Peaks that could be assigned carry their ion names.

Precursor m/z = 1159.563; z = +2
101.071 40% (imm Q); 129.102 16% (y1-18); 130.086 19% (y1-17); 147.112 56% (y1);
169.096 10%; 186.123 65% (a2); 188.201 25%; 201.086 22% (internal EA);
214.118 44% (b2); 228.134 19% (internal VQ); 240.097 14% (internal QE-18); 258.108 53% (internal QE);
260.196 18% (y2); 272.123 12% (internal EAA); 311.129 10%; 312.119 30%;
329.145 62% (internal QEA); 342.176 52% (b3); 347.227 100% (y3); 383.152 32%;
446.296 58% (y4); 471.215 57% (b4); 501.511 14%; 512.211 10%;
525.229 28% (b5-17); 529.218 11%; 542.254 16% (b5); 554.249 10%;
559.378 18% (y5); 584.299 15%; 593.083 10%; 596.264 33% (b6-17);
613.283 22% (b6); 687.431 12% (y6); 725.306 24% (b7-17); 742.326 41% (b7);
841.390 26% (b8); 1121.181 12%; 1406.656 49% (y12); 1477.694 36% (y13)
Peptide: NVQEAAEVASQDEMEQIVSLK [99%]
PTMs: none | Elemental formula: C96H160N26O38S | Share of listed intensity explained: 84% | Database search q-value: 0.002

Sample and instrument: Proteolysis: trypsin. MS instrument: Q Exactive. The software merged each recognised isotope cluster into one peak at charge 1.